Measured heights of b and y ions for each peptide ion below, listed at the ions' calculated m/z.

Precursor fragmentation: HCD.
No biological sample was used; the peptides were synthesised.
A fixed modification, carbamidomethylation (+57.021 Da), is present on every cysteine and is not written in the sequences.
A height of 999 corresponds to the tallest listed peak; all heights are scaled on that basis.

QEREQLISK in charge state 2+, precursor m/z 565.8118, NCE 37
147.113 / 390 = y1, 234.145 / 829 = y2, 258.108 / 50 = b2, 336.159 / 180 = b5(2+),
347.229 / 120 = y3, 392.701 / 80 = b6(2+), 414.210 / 60 = b3, 543.252 / 110 = b4,
671.311 / 579 = b5, 784.395 / 999 = b6, 897.479 / 380 = b7, 984.511 / 90 = b8

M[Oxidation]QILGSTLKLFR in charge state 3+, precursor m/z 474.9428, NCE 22
276.101 / 250 = b2, 389.185 / 166 = b3, 435.271 / 83 = y3, 461.279 / 500 = y8(2+),
517.821 / 999 = y9(2+), 563.366 / 42 = y4, 574.364 / 916 = y10(2+), 638.393 / 125 = y11(2+)

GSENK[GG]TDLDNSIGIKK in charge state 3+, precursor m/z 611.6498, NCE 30
145.061 / 370 = b2, 147.113 / 300 = y1, 274.103 / 60 = b3, 275.208 / 460 = y2,
279.702 / 60 = y5(2+), 323.218 / 90 = y6(2+), 366.170 / 30 = b6(2+), 380.240 / 330 = y7(2+),
388.146 / 90 = b4, 388.292 / 70 = y3, 423.683 / 70 = b7(2+), 437.753 / 240 = y8(2+),
445.313 / 999 = y4, 480.225 / 30 = b8(2+), 494.295 / 410 = y9(2+), 537.739 / 70 = b9(2+),
551.809 / 210 = y10(2+), 558.397 / 509 = y5, 594.760 / 30 = b10(2+), 602.333 / 579 = y11(2+),
630.284 / 310 = b5, 638.276 / 120 = b11(2+), 645.429 / 629 = y6, 723.402 / 559 = y12(2+),
731.332 / 110 = b6, 759.472 / 689 = y7, 780.423 / 749 = y13(2+), 844.944 / 370 = y14(2+),
846.359 / 350 = b7, 874.499 / 719 = y8, 959.443 / 70 = b8, 987.583 / 200 = y9,
1074.470 / 120 = b9, 1102.610 / 160 = y10, 1203.658 / 170 = y11, 1275.545 / 50 = b11

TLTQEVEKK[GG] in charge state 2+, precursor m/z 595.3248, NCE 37
215.139 / 809 = b2, 261.156 / 539 = y1, 316.187 / 110 = b3, 389.251 / 999 = y2,
518.293 / 460 = y3, 617.362 / 470 = y4, 746.404 / 629 = y5, 874.463 / 150 = y6,
975.511 / 539 = y7

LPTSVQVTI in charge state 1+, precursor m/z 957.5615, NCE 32
211.144 / 270 = b2, 233.150 / 130 = y2, 312.192 / 270 = b3, 332.218 / 30 = y3,
399.224 / 410 = b4, 460.277 / 70 = y4, 498.292 / 470 = b5, 626.351 / 999 = b6,
725.419 / 350 = b7, 826.467 / 90 = b8, 844.477 / 100 = y8

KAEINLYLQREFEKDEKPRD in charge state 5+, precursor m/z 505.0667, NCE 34
134.045 / 20 = y1, 194.103 / 10 = y3(2+), 200.139 / 90 = b2, 258.150 / 20 = y4(2+),
278.658 / 20 = b5(2+), 322.672 / 80 = y5(2+), 329.182 / 150 = b3, 380.185 / 90 = y6(2+),
387.199 / 310 = y3, 442.266 / 210 = b4, 444.233 / 140 = y7(2+), 483.576 / 20 = y11(3+),
508.754 / 10 = y8(2+), 515.294 / 100 = y4, 526.262 / 220 = y12(3+), 556.309 / 180 = b5,
563.957 / 999 = y13(3+), 582.288 / 30 = y9(2+), 618.311 / 589 = y14(3+), 644.336 / 180 = y5,
656.006 / 130 = y15(3+), 669.393 / 120 = b6, 724.860 / 30 = y11(2+), 759.363 / 170 = y6,
788.889 / 80 = y12(2+), 845.431 / 60 = y13(2+), 887.458 / 30 = y7, 926.963 / 30 = y14(2+)

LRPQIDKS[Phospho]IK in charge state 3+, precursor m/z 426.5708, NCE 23
147.113 / 280 = y1, 248.156 / 170 = b4(2+), 260.197 / 390 = y2, 270.192 / 340 = b2,
278.149 / 110 = y4(2+), 304.698 / 100 = b5(2+), 335.662 / 100 = y5(2+), 362.211 / 80 = b6(2+),
392.204 / 80 = y6(2+), 495.304 / 999 = b4, 504.760 / 250 = y8(2+), 509.758 / 140 = b8(2+),
555.290 / 140 = y4, 566.300 / 20 = b9(2+), 582.810 / 110 = y9(2+), 608.388 / 130 = b5,
670.317 / 470 = y5, 723.415 / 280 = b6, 783.401 / 90 = y6, 851.510 / 90 = b7

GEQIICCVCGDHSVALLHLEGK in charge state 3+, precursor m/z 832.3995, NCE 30
147.113 / 30 = y1, 187.071 / 300 = b2, 204.134 / 100 = y2, 315.130 / 889 = b3,
333.177 / 100 = y3, 428.214 / 290 = b4, 446.261 / 110 = y4, 541.298 / 50 = b5,
583.320 / 220 = y5, 688.370 / 40 = y13(2+), 696.404 / 50 = y6, 768.385 / 140 = y14(2+),
809.488 / 80 = y7, 817.920 / 130 = y15(2+), 880.525 / 140 = y8, 897.935 / 270 = y16(2+),
977.950 / 879 = y17(2+), 979.594 / 40 = y9, 1025.469 / 100 = b18(2+), 1034.492 / 999 = y18(2+),
1066.625 / 110 = y10, 1091.034 / 290 = y19(2+), 1146.532 / 70 = b20(2+), 1203.684 / 50 = y11,
1375.733 / 40 = y13, 1535.763 / 90 = y14